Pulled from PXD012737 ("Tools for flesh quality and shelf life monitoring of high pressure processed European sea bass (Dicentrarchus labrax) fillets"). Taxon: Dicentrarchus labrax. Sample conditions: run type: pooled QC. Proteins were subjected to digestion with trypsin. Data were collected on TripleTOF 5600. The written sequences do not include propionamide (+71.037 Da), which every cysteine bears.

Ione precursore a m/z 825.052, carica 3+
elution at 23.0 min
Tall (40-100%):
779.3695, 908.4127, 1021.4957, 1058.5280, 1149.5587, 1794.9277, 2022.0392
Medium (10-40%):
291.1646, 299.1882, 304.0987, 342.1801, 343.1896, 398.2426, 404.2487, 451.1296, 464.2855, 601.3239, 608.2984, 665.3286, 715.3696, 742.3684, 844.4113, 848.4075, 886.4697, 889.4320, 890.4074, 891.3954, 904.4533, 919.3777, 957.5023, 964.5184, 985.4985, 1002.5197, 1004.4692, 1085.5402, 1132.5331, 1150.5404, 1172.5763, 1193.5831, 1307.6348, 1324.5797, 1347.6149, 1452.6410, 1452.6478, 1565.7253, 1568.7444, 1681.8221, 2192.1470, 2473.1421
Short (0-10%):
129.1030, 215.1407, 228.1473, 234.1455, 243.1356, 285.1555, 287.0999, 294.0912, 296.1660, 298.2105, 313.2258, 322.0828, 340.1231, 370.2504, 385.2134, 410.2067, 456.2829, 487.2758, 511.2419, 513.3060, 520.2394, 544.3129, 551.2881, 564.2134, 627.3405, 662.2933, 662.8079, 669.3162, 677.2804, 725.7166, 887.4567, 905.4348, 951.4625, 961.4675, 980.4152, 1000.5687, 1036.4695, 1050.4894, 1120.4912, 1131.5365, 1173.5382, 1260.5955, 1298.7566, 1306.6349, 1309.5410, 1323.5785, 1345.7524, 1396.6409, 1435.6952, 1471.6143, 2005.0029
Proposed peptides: {"VKDIGNDFLM[+15.9949]CEIENGGM[+15.9949]LGSK": "high, 99%"}
Share of listed intensity explained: 52%
Backbone bonds with an ion: 17 of 21
What each peak is: 129.1030 = y1-18; 215.1407 = internal EI-28; 234.1455 = y2; 243.1356 = internal EI; 285.1555 = internal IGN; 287.0999 = internal GND; 291.1646 = y3; 404.2487 = y4; 451.1296 = internal M[+15.9949]CE; 456.2829 = b4; 513.3060 = b5; 551.2881 = y5; 564.2134 = internal LM[+15.9949]CE; 608.2984 = y6; 627.3405 = b6; 662.8079 = y12^2; 665.3286 = y7; 715.3696 = y8-64; 742.3684 = b7; 779.3695 = y8; 844.4113 = y9-64; 889.4320 = b8; 890.4074 = y9-18; 891.3954 = y9-17; 908.4127 = y9; 957.5023 = y10-64; 985.4985 = b9-17; 1002.5197 = b9; 1004.4692 = y10-17; 1021.4957 = y10; 1120.4912 = b20^2; 1131.5365 = b10-18; 1132.5331 = b10-17; 1149.5587 = b10; 1150.5404 = y11; 1324.5797 = y12; 1452.6478 = b12; 1471.6143 = y13; 1565.7253 = b13; 2473.1421 = precursor